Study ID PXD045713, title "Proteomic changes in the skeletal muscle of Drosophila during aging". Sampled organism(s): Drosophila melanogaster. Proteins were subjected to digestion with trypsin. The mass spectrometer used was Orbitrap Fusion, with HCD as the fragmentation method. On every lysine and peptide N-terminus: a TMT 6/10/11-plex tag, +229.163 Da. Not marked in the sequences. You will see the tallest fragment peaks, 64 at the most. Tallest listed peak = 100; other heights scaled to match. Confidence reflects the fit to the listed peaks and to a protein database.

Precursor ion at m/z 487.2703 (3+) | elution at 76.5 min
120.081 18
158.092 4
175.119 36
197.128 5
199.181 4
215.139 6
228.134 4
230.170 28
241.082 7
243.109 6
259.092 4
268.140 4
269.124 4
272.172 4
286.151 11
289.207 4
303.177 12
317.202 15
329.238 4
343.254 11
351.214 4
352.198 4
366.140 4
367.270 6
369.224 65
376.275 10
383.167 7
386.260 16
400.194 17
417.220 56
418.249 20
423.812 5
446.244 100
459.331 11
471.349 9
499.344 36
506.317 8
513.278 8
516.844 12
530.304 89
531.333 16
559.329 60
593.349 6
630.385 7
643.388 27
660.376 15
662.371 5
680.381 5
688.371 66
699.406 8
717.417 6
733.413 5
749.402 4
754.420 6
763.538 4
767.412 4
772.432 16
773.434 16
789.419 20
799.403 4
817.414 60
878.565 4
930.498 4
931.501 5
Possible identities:
1. SELEEILNQR - firm, 99%
Mods: only the fixed ones
Elemental formula: C59[13C]4H107N16[15N]O22
Calculated monoisotopic mass: 1458.7881 Da
Explained intensity: 68%
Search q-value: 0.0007
Taxon: Drosophila melanogaster
Observed mass: 1458.789 Da
Stretches of unproven order: none
Annotated peaks: 446.244 b2, 530.304 y4, 688.371 b4, 817.414 b5, 559.329 b3, 417.220 y3, 175.119 y1, 230.170 cleaved tag, 643.388 y5, 418.249 a2, 789.419 a5, 400.194 y3-NH3, 531.333 a3, 772.432 y6, 317.202 b1, 660.376 a4, 303.177 y2, 286.151 y2-NH3, 513.278 y4-NH3, 241.082 internal-EE-H2O, 243.109 internal-NQ, 754.420 y6-H2O, 931.501 b6 M+1, 930.498 b6, 799.403 b5-H2O, 158.092 y1-NH3, 228.134 internal-LN, 259.092 internal-EE, 289.207 a1